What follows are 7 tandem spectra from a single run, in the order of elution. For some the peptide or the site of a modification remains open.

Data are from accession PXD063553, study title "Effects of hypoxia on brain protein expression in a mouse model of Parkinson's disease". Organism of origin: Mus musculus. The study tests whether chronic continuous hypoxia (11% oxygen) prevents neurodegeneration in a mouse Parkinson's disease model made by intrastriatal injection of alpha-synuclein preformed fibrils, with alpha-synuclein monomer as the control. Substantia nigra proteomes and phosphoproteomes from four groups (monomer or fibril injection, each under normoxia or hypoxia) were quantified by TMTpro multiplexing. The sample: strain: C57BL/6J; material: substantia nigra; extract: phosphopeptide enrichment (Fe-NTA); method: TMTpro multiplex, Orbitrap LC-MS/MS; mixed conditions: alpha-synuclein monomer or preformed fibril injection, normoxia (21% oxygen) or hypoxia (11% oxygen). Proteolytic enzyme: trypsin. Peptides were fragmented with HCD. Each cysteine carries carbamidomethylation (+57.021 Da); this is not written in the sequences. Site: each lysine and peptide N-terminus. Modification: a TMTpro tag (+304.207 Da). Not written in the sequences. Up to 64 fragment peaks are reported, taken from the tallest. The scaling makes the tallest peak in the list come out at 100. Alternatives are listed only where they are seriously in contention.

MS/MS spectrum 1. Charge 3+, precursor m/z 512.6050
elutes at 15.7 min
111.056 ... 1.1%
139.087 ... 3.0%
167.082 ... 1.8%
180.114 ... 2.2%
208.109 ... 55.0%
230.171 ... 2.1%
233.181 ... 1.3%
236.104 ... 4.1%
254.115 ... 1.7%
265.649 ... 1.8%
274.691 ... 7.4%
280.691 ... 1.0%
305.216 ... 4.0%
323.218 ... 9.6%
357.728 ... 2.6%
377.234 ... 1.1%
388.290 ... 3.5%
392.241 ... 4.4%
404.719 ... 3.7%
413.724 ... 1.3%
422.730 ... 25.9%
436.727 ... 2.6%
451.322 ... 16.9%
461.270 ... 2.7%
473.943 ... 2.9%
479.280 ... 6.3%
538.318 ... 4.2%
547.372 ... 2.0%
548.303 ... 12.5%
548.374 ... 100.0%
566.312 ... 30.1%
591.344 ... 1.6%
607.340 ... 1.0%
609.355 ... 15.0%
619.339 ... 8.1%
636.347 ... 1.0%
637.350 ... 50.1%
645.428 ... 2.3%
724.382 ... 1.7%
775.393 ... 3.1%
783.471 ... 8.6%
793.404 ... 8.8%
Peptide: SSSASS[Phospho]PPK (99%)
Ion assignments:
111.056 ... 1.1% [n/a]
139.087 ... 3.0% [n/a]
167.082 ... 1.8% [n/a]
180.114 ... 2.2% [n/a]
208.109 ... 55.0% [n/a]
230.171 ... 2.1% [n/a]
233.181 ... 1.3% [n/a]
236.104 ... 4.1% [n/a]
254.115 ... 1.7% [n/a]
265.649 ... 1.8% [n/a]
274.691 ... 7.4% [y2(2+)]
280.691 ... 1.0% [n/a]
305.216 ... 4.0% [intact tag]
323.218 ... 9.6% [y3(2+)]
357.728 ... 2.6% [y4-H3PO4(2+)]
377.234 ... 1.1% [n/a]
388.290 ... 3.5% [n/a]
392.241 ... 4.4% [n/a]
404.719 ... 3.7% [n/a]
413.724 ... 1.3% [n/a]
422.730 ... 25.9% [n/a]
436.727 ... 2.6% [n/a]
451.322 ... 16.9% [y1]
461.270 ... 2.7% [b2-H2O]
473.943 ... 2.9% [n/a]
479.280 ... 6.3% [b2]
538.318 ... 4.2% [a3]
547.372 ... 2.0% [n/a]
548.303 ... 12.5% [b3-H2O]
548.374 ... 100.0% [y2]
566.312 ... 30.1% [b3]
591.344 ... 1.6% [n/a]
607.340 ... 1.0% [n/a]
609.355 ... 15.0% [a4]
619.339 ... 8.1% [b4-H2O]
636.347 ... 1.0% [n/a]
637.350 ... 50.1% [b4]
645.428 ... 2.3% [y3]
724.382 ... 1.7% [b5]
775.393 ... 3.1% [n/a]
783.471 ... 8.6% [n/a]
793.404 ... 8.8% [b6-H3PO4]

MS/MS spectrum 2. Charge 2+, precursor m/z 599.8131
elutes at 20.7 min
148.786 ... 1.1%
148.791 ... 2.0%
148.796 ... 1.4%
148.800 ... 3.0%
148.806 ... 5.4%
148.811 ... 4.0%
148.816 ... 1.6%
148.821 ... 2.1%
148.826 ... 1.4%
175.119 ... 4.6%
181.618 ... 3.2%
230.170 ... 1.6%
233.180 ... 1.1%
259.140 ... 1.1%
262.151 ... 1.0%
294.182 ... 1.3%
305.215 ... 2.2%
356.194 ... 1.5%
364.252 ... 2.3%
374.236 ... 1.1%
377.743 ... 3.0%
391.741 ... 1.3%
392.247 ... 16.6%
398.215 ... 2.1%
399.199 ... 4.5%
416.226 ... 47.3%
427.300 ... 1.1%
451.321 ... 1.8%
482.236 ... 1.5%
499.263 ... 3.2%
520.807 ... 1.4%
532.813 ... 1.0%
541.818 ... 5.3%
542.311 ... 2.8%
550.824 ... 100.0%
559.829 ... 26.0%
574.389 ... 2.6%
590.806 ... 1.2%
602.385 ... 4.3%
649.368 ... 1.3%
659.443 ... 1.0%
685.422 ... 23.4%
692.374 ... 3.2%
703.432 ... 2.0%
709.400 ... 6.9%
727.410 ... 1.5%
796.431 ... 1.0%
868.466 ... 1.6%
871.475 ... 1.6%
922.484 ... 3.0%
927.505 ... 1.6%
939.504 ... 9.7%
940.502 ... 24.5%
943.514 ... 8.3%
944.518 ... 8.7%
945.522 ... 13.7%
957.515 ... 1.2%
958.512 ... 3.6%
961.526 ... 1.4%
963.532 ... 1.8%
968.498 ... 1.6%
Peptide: SPIT[Phospho]PGSR (99%)
Ion assignments:
148.786 ... 1.1% [n/a]
148.791 ... 2.0% [n/a]
148.796 ... 1.4% [n/a]
148.800 ... 3.0% [n/a]
148.806 ... 5.4% [n/a]
148.811 ... 4.0% [n/a]
148.816 ... 1.6% [n/a]
148.821 ... 2.1% [n/a]
148.826 ... 1.4% [n/a]
175.119 ... 4.6% [y1]
181.618 ... 3.2% [n/a]
230.170 ... 1.6% [n/a]
233.180 ... 1.1% [n/a]
259.140 ... 1.1% [n/a]
262.151 ... 1.0% [y2]
294.182 ... 1.3% [n/a]
305.215 ... 2.2% [intact tag]
356.194 ... 1.5% [n/a]
364.252 ... 2.3% [a1]
374.236 ... 1.1% [n/a]
377.743 ... 3.0% [n/a]
391.741 ... 1.3% [n/a]
392.247 ... 16.6% [b1]
398.215 ... 2.1% [y4-H2O]
399.199 ... 4.5% [y4-NH3]
416.226 ... 47.3% [y4]
427.300 ... 1.1% [n/a]
451.321 ... 1.8% [n/a]
482.236 ... 1.5% [n/a]
499.263 ... 3.2% [y5-H3PO4]
520.807 ... 1.4% [n/a]
532.813 ... 1.0% [n/a]
541.818 ... 5.3% [n/a]
542.311 ... 2.8% [n/a]
550.824 ... 100.0% [precursor-H3PO4(2+)]
559.829 ... 26.0% [n/a]
574.389 ... 2.6% [a3]
590.806 ... 1.2% [precursor-H2O(2+)]
602.385 ... 4.3% [b3]
649.368 ... 1.3% [n/a]
659.443 ... 1.0% [n/a]
685.422 ... 23.4% [b4-H3PO4]
692.374 ... 3.2% [n/a]
703.432 ... 2.0% [n/a]
709.400 ... 6.9% [y7-H3PO4]
727.410 ... 1.5% [n/a]
796.431 ... 1.0% [n/a]
868.466 ... 1.6% [n/a]
871.475 ... 1.6% [n/a]
922.484 ... 3.0% [n/a]
927.505 ... 1.6% [n/a]
939.504 ... 9.7% [n/a]
940.502 ... 24.5% [n/a]
943.514 ... 8.3% [n/a]
944.518 ... 8.7% [n/a]
945.522 ... 13.7% [n/a]
957.515 ... 1.2% [n/a]
958.512 ... 3.6% [n/a]
961.526 ... 1.4% [n/a]
963.532 ... 1.8% [n/a]
968.498 ... 1.6% [n/a]

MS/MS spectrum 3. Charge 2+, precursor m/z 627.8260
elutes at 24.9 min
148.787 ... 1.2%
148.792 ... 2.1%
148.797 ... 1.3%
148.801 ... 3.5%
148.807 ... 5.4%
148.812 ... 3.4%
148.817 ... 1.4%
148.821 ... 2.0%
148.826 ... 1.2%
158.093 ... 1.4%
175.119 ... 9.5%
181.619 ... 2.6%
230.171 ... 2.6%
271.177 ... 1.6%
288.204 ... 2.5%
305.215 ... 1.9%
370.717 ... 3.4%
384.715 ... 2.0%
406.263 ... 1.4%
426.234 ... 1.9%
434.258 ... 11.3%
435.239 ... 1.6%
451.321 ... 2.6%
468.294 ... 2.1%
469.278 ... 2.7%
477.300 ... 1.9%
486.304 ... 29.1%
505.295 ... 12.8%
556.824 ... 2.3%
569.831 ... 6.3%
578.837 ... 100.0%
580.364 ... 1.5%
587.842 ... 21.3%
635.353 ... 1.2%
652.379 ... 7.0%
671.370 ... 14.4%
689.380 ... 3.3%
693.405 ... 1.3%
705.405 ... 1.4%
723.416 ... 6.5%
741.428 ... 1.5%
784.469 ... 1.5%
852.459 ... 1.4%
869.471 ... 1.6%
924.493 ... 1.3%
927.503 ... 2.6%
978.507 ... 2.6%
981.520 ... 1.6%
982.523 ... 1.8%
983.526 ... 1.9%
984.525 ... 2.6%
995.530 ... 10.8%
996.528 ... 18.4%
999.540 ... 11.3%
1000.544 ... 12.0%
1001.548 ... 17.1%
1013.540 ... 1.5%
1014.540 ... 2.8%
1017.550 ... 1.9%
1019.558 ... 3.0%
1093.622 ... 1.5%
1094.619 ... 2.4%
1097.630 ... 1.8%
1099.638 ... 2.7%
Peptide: EAPS[Phospho]PTLR (99%)
Ion assignments:
148.787 ... 1.2% [n/a]
148.792 ... 2.1% [n/a]
148.797 ... 1.3% [n/a]
148.801 ... 3.5% [n/a]
148.807 ... 5.4% [n/a]
148.812 ... 3.4% [n/a]
148.817 ... 1.4% [n/a]
148.821 ... 2.0% [n/a]
148.826 ... 1.2% [n/a]
158.093 ... 1.4% [y1-NH3]
175.119 ... 9.5% [y1]
181.619 ... 2.6% [n/a]
230.171 ... 2.6% [n/a]
271.177 ... 1.6% [y2-NH3]
288.204 ... 2.5% [y2]
305.215 ... 1.9% [intact tag]
370.717 ... 3.4% [n/a]
384.715 ... 2.0% [n/a]
406.263 ... 1.4% [a1]
426.234 ... 1.9% [n/a]
434.258 ... 11.3% [b1]
435.239 ... 1.6% [n/a]
451.321 ... 2.6% [n/a]
468.294 ... 2.1% [y4-H2O]
469.278 ... 2.7% [y4-NH3]
477.300 ... 1.9% [a2]
486.304 ... 29.1% [y4]
505.295 ... 12.8% [b2]
556.824 ... 2.3% [n/a]
569.831 ... 6.3% [n/a]
578.837 ... 100.0% [precursor-H3PO4(2+)]
580.364 ... 1.5% [n/a]
587.842 ... 21.3% [n/a]
635.353 ... 1.2% [n/a]
652.379 ... 7.0% [y6-H3PO4]
671.370 ... 14.4% [b4-H3PO4]
689.380 ... 3.3% [n/a]
693.405 ... 1.3% [n/a]
705.405 ... 1.4% [n/a]
723.416 ... 6.5% [y7-H3PO4]
741.428 ... 1.5% [n/a]
784.469 ... 1.5% [n/a]
852.459 ... 1.4% [n/a]
869.471 ... 1.6% [b6-H3PO4]
924.493 ... 1.3% [n/a]
927.503 ... 2.6% [n/a]
978.507 ... 2.6% [n/a]
981.520 ... 1.6% [n/a]
982.523 ... 1.8% [n/a]
983.526 ... 1.9% [n/a]
984.525 ... 2.6% [n/a]
995.530 ... 10.8% [n/a]
996.528 ... 18.4% [n/a]
999.540 ... 11.3% [n/a]
1000.544 ... 12.0% [n/a]
1001.548 ... 17.1% [n/a]
1013.540 ... 1.5% [n/a]
1014.540 ... 2.8% [n/a]
1017.550 ... 1.9% [n/a]
1019.558 ... 3.0% [n/a]
1093.622 ... 1.5% [n/a]
1094.619 ... 2.4% [n/a]
1097.630 ... 1.8% [n/a]
1099.638 ... 2.7% [n/a]

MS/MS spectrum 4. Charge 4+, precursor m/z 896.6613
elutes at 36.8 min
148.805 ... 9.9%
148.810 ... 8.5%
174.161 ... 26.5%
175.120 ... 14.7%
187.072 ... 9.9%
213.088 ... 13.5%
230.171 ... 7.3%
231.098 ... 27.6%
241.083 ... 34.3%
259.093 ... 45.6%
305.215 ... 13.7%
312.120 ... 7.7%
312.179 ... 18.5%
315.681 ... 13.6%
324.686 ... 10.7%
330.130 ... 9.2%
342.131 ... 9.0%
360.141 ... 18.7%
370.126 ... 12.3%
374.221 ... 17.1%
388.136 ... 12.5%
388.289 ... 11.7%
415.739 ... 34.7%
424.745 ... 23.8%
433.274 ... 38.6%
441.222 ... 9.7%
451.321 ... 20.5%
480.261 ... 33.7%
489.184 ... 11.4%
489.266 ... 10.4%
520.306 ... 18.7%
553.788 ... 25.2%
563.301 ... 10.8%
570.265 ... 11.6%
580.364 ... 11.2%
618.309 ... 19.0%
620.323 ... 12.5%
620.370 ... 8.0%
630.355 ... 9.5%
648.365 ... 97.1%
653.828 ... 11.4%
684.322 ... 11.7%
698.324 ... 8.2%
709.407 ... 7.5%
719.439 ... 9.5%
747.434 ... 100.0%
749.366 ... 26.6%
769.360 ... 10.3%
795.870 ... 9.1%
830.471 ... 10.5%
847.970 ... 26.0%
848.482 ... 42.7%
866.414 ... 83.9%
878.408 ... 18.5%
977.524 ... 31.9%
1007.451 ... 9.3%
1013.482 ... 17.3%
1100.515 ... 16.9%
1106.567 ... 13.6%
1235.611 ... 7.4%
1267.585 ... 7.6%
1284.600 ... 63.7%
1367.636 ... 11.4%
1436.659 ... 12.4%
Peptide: QSQVTEEEAAAAQTEGPST[Phospho]PSSFPAQEEHR (95%)
Ion assignments:
148.805 ... 9.9% [n/a]
148.810 ... 8.5% [n/a]
174.161 ... 26.5% [n/a]
175.120 ... 14.7% [y1]
187.072 ... 9.9% [int EG]
213.088 ... 13.5% [int TE-H2O]
230.171 ... 7.3% [n/a]
231.098 ... 27.6% [int TE]
241.083 ... 34.3% [int EE-H2O]
259.093 ... 45.6% [int EE]
305.215 ... 13.7% [intact tag]
312.120 ... 7.7% [int EEA-H2O]
312.179 ... 18.5% [y2]
315.681 ... 13.6% [n/a]
324.686 ... 10.7% [n/a]
330.130 ... 9.2% [int EEA]
342.131 ... 9.0% [int TEE-H2O]
360.141 ... 18.7% [int TEE]
370.126 ... 12.3% [int EEE-H2O]
374.221 ... 17.1% [n/a]
388.136 ... 12.5% [int EEE]
388.289 ... 11.7% [n/a]
415.739 ... 34.7% [n/a]
424.745 ... 23.8% [n/a]
433.274 ... 38.6% [b1]
441.222 ... 9.7% [y3]
451.321 ... 20.5% [n/a]
480.261 ... 33.7% [n/a]
489.184 ... 11.4% [int TEEE]
489.266 ... 10.4% [n/a]
520.306 ... 18.7% [b2]
553.788 ... 25.2% [n/a]
563.301 ... 10.8% [n/a]
570.265 ... 11.6% [y4]
580.364 ... 11.2% [n/a]
618.309 ... 19.0% [n/a]
620.323 ... 12.5% [n/a]
620.370 ... 8.0% [a3]
630.355 ... 9.5% [b3-H2O]
648.365 ... 97.1% [b3]
653.828 ... 11.4% [n/a]
684.322 ... 11.7% [y12-H3PO4(2+)]
698.324 ... 8.2% [y5]
709.407 ... 7.5% [n/a]
719.439 ... 9.5% [a4]
747.434 ... 100.0% [b4]
749.366 ... 26.6% [n/a]
769.360 ... 10.3% [y6]
795.870 ... 9.1% [n/a]
830.471 ... 10.5% [b5-H2O]
847.970 ... 26.0% [n/a]
848.482 ... 42.7% [b5]
866.414 ... 83.9% [y7]
878.408 ... 18.5% [n/a]
977.524 ... 31.9% [b6]
1007.451 ... 9.3% [n/a]
1013.482 ... 17.3% [y8]
1100.515 ... 16.9% [y9]
1106.567 ... 13.6% [b7]
1235.611 ... 7.4% [b8]
1267.585 ... 7.6% [n/a]
1284.600 ... 63.7% [y11]
1367.636 ... 11.4% [y12-H3PO4]
1436.659 ... 12.4% [n/a]

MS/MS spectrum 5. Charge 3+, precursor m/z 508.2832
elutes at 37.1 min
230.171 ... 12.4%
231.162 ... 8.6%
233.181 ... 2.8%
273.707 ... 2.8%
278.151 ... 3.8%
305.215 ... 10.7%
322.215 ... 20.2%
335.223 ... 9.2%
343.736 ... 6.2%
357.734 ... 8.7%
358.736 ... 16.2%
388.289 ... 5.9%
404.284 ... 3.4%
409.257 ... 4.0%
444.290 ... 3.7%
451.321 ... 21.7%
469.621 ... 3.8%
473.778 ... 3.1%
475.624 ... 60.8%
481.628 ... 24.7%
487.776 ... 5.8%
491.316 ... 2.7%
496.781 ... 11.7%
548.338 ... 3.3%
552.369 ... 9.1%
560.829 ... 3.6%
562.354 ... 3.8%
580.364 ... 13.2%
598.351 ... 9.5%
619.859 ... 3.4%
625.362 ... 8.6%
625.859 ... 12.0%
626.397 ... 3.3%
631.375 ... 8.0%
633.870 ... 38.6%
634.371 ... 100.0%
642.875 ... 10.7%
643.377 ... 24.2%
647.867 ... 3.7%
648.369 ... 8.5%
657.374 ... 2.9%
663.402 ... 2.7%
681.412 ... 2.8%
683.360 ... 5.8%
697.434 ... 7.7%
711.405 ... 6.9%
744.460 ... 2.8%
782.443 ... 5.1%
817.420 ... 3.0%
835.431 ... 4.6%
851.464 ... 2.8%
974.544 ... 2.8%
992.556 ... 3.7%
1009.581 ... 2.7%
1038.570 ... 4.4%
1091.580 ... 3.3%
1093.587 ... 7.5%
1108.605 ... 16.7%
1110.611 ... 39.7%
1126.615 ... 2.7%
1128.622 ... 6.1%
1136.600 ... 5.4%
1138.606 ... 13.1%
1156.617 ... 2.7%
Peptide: RLS[Phospho]AMEK (99%)
Ion assignments:
230.171 ... 12.4% [n/a]
231.162 ... 8.6% [b1(2+)]
233.181 ... 2.8% [n/a]
273.707 ... 2.8% [n/a]
278.151 ... 3.8% [n/a]
305.215 ... 10.7% [intact tag]
322.215 ... 20.2% [b3-H3PO4(2+)]
335.223 ... 9.2% [n/a]
343.736 ... 6.2% [n/a]
357.734 ... 8.7% [b4-H3PO4(2+)]
358.736 ... 16.2% [n/a]
388.289 ... 5.9% [n/a]
404.284 ... 3.4% [n/a]
409.257 ... 4.0% [n/a]
444.290 ... 3.7% [n/a]
451.321 ... 21.7% [y1]
469.621 ... 3.8% [n/a]
473.778 ... 3.1% [n/a]
475.624 ... 60.8% [precursor-H3PO4(3+)]
481.628 ... 24.7% [n/a]
487.776 ... 5.8% [b6-H3PO4(2+)]
491.316 ... 2.7% [n/a]
496.781 ... 11.7% [n/a]
548.338 ... 3.3% [n/a]
552.369 ... 9.1% [n/a]
560.829 ... 3.6% [n/a]
562.354 ... 3.8% [y2-H2O]
580.364 ... 13.2% [y2]
598.351 ... 9.5% [n/a]
619.859 ... 3.4% [n/a]
625.362 ... 8.6% [n/a]
625.859 ... 12.0% [n/a]
626.397 ... 3.3% [n/a]
631.375 ... 8.0% [n/a]
633.870 ... 38.6% [n/a]
634.371 ... 100.0% [n/a]
642.875 ... 10.7% [n/a]
643.377 ... 24.2% [n/a]
647.867 ... 3.7% [n/a]
648.369 ... 8.5% [n/a]
657.374 ... 2.9% [n/a]
663.402 ... 2.7% [n/a]
681.412 ... 2.8% [n/a]
683.360 ... 5.8% [n/a]
697.434 ... 7.7% [n/a]
711.405 ... 6.9% [y3]
744.460 ... 2.8% [n/a]
782.443 ... 5.1% [y4]
817.420 ... 3.0% [n/a]
835.431 ... 4.6% [n/a]
851.464 ... 2.8% [y5-H3PO4]
974.544 ... 2.8% [b6-H3PO4]
992.556 ... 3.7% [n/a]
1009.581 ... 2.7% [n/a]
1038.570 ... 4.4% [n/a]
1091.580 ... 3.3% [n/a]
1093.587 ... 7.5% [n/a]
1108.605 ... 16.7% [n/a]
1110.611 ... 39.7% [n/a]
1126.615 ... 2.7% [n/a]
1128.622 ... 6.1% [n/a]
1136.600 ... 5.4% [n/a]
1138.606 ... 13.1% [n/a]
1156.617 ... 2.7% [n/a]

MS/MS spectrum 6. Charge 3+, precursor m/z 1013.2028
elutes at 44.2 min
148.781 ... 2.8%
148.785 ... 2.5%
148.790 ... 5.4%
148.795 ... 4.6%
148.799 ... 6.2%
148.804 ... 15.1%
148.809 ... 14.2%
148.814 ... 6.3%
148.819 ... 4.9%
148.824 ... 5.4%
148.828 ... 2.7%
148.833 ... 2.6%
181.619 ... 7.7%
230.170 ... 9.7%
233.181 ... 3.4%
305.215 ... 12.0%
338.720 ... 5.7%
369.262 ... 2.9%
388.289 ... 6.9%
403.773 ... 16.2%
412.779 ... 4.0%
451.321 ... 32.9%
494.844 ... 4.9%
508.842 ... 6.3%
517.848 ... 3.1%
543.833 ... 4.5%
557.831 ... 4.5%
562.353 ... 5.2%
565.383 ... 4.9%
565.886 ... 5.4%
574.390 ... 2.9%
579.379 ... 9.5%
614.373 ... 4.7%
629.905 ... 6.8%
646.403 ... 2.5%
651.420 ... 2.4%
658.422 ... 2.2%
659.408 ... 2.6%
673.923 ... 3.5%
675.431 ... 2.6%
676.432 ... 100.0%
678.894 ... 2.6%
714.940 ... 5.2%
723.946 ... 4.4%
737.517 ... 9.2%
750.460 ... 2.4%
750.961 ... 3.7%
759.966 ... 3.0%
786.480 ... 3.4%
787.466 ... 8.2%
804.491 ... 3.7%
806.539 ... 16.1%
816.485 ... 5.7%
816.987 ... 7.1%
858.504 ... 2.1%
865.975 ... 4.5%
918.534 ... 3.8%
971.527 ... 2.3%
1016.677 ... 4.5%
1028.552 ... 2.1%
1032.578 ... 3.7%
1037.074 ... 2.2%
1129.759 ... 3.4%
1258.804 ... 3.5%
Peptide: KS[Phospho]PLIESTANM[Oxidation]ENNQPQK (99%)
Ion assignments:
148.781 ... 2.8% [n/a]
148.785 ... 2.5% [n/a]
148.790 ... 5.4% [n/a]
148.795 ... 4.6% [n/a]
148.799 ... 6.2% [n/a]
148.804 ... 15.1% [n/a]
148.809 ... 14.2% [n/a]
148.814 ... 6.3% [n/a]
148.819 ... 4.9% [n/a]
148.824 ... 5.4% [n/a]
148.828 ... 2.7% [n/a]
148.833 ... 2.6% [n/a]
181.619 ... 7.7% [n/a]
230.170 ... 9.7% [n/a]
233.181 ... 3.4% [n/a]
305.215 ... 12.0% [intact tag]
338.720 ... 5.7% [y3(2+)]
369.262 ... 2.9% [b1(2+)]
388.289 ... 6.9% [n/a]
403.773 ... 16.2% [b2-H3PO4(2+)]
412.779 ... 4.0% [n/a]
451.321 ... 32.9% [y1]
494.844 ... 4.9% [n/a]
508.842 ... 6.3% [b4-H3PO4(2+)]
517.848 ... 3.1% [n/a]
543.833 ... 4.5% [n/a]
557.831 ... 4.5% [b4(2+)]
562.353 ... 5.2% [y2-NH3]
565.383 ... 4.9% [b5-H3PO4(2+)]
565.886 ... 5.4% [b5-H3PO4(2+) 13C]
574.390 ... 2.9% [n/a]
579.379 ... 9.5% [y2]
614.373 ... 4.7% [b5(2+)]
629.905 ... 6.8% [b6-H3PO4(2+)]
646.403 ... 2.5% [n/a]
651.420 ... 2.4% [n/a]
658.422 ... 2.2% [y3-H2O]
659.408 ... 2.6% [y3-NH3]
673.923 ... 3.5% [n/a]
675.431 ... 2.6% [n/a]
676.432 ... 100.0% [y3]
678.894 ... 2.6% [b6(2+)]
714.940 ... 5.2% [n/a]
723.946 ... 4.4% [b8-H3PO4(2+)]
737.517 ... 9.2% [b1]
750.460 ... 2.4% [n/a]
750.961 ... 3.7% [n/a]
759.966 ... 3.0% [n/a]
786.480 ... 3.4% [y4-H2O]
787.466 ... 8.2% [y4-NH3]
804.491 ... 3.7% [y4]
806.539 ... 16.1% [b2-H3PO4]
816.485 ... 5.7% [b10-H3PO4(2+)]
816.987 ... 7.1% [b10-H3PO4(2+) 13C]
858.504 ... 2.1% [n/a]
865.975 ... 4.5% [n/a]
918.534 ... 3.8% [y5]
971.527 ... 2.3% [n/a]
1016.677 ... 4.5% [b4-H3PO4]
1028.552 ... 2.1% [n/a]
1032.578 ... 3.7% [y6]
1037.074 ... 2.2% [n/a]
1129.759 ... 3.4% [b5-H3PO4]
1258.804 ... 3.5% [b6-H3PO4]

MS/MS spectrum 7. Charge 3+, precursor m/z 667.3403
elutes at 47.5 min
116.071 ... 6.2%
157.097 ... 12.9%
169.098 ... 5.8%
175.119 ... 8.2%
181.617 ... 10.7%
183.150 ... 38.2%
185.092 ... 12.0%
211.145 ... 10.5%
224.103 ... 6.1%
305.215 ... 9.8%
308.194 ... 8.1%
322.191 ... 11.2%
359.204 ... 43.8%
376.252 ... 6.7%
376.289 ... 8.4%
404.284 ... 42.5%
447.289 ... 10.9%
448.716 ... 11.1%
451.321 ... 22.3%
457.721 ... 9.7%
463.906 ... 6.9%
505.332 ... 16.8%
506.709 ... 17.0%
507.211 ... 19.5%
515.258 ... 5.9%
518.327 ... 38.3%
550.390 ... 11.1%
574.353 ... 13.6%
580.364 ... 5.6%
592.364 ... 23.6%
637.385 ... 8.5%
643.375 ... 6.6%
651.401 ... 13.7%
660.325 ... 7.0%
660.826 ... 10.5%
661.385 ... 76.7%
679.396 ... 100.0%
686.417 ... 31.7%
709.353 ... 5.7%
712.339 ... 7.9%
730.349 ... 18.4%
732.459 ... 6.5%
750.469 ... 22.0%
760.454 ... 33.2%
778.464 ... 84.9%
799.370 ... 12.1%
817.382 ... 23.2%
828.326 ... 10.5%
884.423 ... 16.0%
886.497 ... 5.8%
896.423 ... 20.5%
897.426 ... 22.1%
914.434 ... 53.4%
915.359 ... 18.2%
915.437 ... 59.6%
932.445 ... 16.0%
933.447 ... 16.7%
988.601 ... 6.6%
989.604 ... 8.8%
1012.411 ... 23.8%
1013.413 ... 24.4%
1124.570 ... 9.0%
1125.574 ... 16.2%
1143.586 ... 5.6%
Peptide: VTSSVPLPSGGTSS[Phospho]PSR (80%); or VTSSVPLPSGGTS[Phospho]SPSR (15%)
Ion assignments (top candidate):
116.071 ... 6.2% [n/a]
157.097 ... 12.9% [int PS-CO]
169.098 ... 5.8% [n/a]
175.119 ... 8.2% [y1]
181.617 ... 10.7% [n/a]
183.150 ... 38.2% [int PL-CO]
185.092 ... 12.0% [int PS]
211.145 ... 10.5% [int PL]
224.103 ... 6.1% [n/a]
305.215 ... 9.8% [intact tag]
308.194 ... 8.1% [n/a]
322.191 ... 11.2% [n/a]
359.204 ... 43.8% [y3]
376.252 ... 6.7% [n/a]
376.289 ... 8.4% [a1]
404.284 ... 42.5% [b1]
447.289 ... 10.9% [n/a]
448.716 ... 11.1% [n/a]
451.321 ... 22.3% [n/a]
457.721 ... 9.7% [y10-H3PO4(2+)]
463.906 ... 6.9% [n/a]
505.332 ... 16.8% [b2]
506.709 ... 17.0% [y10(2+)]
507.211 ... 19.5% [y10(2+) 13C]
515.258 ... 5.9% [y5-H3PO4]
518.327 ... 38.3% [n/a]
550.390 ... 11.1% [n/a]
574.353 ... 13.6% [b3-H2O]
580.364 ... 5.6% [n/a]
592.364 ... 23.6% [b3]
637.385 ... 8.5% [n/a]
643.375 ... 6.6% [n/a]
651.401 ... 13.7% [a4]
660.325 ... 7.0% [n/a]
660.826 ... 10.5% [n/a]
661.385 ... 76.7% [b4-H2O]
679.396 ... 100.0% [b4]
686.417 ... 31.7% [n/a]
709.353 ... 5.7% [n/a]
712.339 ... 7.9% [n/a]
730.349 ... 18.4% [y8-H3PO4]
732.459 ... 6.5% [n/a]
750.469 ... 22.0% [a5]
760.454 ... 33.2% [b5-H2O]
778.464 ... 84.9% [b5]
799.370 ... 12.1% [n/a]
817.382 ... 23.2% [y9-H3PO4]
828.326 ... 10.5% [y8]
884.423 ... 16.0% [n/a]
886.497 ... 5.8% [n/a]
896.423 ... 20.5% [n/a]
897.426 ... 22.1% [n/a]
914.434 ... 53.4% [y10-H3PO4]
915.359 ... 18.2% [y9]
915.437 ... 59.6% [y10-H3PO4 13C]
932.445 ... 16.0% [n/a]
933.447 ... 16.7% [n/a]
988.601 ... 6.6% [b7]
989.604 ... 8.8% [n/a]
1012.411 ... 23.8% [y10]
1013.413 ... 24.4% [y10 13C]
1124.570 ... 9.0% [y12-H3PO4]
1125.574 ... 16.2% [n/a]
1143.586 ... 5.6% [n/a]